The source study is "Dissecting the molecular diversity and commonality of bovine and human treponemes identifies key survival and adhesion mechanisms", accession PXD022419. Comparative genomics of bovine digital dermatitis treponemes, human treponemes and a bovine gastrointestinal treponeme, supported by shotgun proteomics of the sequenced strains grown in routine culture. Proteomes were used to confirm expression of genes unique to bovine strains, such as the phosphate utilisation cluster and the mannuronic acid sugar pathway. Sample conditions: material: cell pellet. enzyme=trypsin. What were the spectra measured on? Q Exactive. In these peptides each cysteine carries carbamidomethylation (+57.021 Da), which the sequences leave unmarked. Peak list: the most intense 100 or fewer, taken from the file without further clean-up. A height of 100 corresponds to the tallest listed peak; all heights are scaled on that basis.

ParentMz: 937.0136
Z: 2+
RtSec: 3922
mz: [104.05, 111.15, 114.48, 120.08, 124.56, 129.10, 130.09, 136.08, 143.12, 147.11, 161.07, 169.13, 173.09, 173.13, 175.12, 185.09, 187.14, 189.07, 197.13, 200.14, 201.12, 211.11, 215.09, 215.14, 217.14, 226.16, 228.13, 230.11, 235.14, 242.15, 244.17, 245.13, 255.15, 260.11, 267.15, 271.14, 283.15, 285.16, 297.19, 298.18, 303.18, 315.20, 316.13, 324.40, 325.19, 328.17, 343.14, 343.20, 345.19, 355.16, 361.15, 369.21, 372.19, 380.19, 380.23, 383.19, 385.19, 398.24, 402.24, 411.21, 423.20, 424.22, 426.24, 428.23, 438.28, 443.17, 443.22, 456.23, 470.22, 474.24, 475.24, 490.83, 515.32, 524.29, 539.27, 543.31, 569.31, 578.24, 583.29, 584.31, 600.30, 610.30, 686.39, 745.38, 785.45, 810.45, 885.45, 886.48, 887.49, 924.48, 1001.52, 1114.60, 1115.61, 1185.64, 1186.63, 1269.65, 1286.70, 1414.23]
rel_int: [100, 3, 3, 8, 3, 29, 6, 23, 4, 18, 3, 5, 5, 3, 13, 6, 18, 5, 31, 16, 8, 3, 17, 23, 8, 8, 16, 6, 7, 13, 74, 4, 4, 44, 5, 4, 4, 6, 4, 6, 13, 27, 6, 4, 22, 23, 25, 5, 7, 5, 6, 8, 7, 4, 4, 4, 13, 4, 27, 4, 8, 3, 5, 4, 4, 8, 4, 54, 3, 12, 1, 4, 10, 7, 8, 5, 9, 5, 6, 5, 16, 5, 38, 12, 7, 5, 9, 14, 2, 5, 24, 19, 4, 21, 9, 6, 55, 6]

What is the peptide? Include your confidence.
AGMLTITAIDTVGNISAPK - 95%

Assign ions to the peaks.
  104.05 M immonium
  129.10 y_1-H2O
  130.09 y_1-NH3
  147.11 y_1
  161.07 GM-CO internal
  173.09 TA internal
  173.13 TV-CO internal
  187.14 LT-CO internal
  189.07 GM internal
  197.13 LT-H2O internal
  200.14 NI-CO internal
  201.12 TV internal
  215.14 LT internal
  217.14 ML-CO internal
  226.16 y_2-H2O
  228.13 NI internal
  244.17 y_2
  245.13 ML internal
  260.11 b_3
  271.14 VGN internal
  285.16 GNI internal
  297.19 y_3-H2O
  298.18 y_3-NH3
  315.20 y_3
  369.21 ISAP internal
  372.19 TVGN internal
  402.24 y_4
  456.23 b_5-H2O
  474.24 b_5
  475.24 b_5 iso1
  515.32 y_5
  569.31 b_6-H2O
  686.39 y_7
  785.45 y_8
  1001.52 y_10
  1114.60 y_11
  1115.61 y_11 iso1
  1185.64 y_12
  1186.63 y_12 iso1
  1286.70 y_13

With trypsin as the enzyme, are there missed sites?
Missed cleavages: none.